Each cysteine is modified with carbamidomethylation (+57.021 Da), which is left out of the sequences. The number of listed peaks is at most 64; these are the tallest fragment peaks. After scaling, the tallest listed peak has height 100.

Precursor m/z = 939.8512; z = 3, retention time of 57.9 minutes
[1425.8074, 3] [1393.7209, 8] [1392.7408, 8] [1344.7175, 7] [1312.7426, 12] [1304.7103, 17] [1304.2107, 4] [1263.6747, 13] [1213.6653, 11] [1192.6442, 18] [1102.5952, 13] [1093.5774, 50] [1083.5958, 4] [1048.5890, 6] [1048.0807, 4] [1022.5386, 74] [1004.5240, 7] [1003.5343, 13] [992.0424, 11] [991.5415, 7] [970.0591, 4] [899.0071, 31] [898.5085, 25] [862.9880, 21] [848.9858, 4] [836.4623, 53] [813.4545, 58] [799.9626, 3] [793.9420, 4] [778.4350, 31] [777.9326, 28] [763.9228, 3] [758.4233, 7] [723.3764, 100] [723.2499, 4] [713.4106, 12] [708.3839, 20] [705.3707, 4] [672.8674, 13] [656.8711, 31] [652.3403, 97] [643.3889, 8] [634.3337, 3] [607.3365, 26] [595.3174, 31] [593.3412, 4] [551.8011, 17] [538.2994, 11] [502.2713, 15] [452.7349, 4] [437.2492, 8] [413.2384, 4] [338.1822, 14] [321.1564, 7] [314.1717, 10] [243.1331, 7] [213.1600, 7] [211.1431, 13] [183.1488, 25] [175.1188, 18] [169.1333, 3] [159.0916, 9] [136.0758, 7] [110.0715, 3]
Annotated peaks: y1 at 175.1188, y2 at 338.1822, y3 at 437.2492, y4 at 538.2994, y5 at 595.3174, y6 at 652.3403, y7 at 723.3764, y8 at 836.4623, y9 at 1022.5386, y10 at 1093.5774, y11 at 1192.6442, y12 at 1263.6747, y13 at 1392.7408, y24^2 at 1304.2107, b2 at 211.1431, b6 at 643.3889, b11 at 1213.6653, b11^2 at 607.3365, b12 at 1312.7426, b12^2 at 656.8711, b13 at 1425.8074, b13^2 at 713.4106, b14^2 at 777.9326, b15^2 at 813.4545, b16^2 at 862.9880, b17^2 at 898.5085, b18^2 at 991.5415, b19^2 at 1048.0807, b20^2 at 1083.5958, y2-17 at 321.1564, y6-18 at 634.3337, y7-18 at 705.3707, y9-18 at 1004.5240, y15-18^2 at 793.9420, a2 at 183.1488, internal VL at 213.1600, internal LE at 243.1331, internal LEA at 314.1717, internal VLEA at 413.2384, immonium H at 110.0715, immonium Y at 136.0758, immonium W at 159.0916, b14^2 M+1 at 778.4350, b17^2 M+1 at 899.0071, b18^2 M+1 at 992.0424, b19^2 M+1 at 1048.5890
First choice: PLPVHVREEGVVLEAVAWLAGGTVYR
Reliability: firm
PTMs: none; Molecular formula: C130H205N35O35; Error: -0.7 ppm; Explained intensity: 86%; Protein match: Immunoglobulin superfamily member 8 (IGSF8, Q969P0); Protein positions: 429-454; Organism: Homo sapiens; Order not shown by the fragments: P1-L2, P3-V6, R7-V11

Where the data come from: The biological material was derived from Homo sapiens. The proteins were cleaved with trypsin. Fragmentation technique: HCD.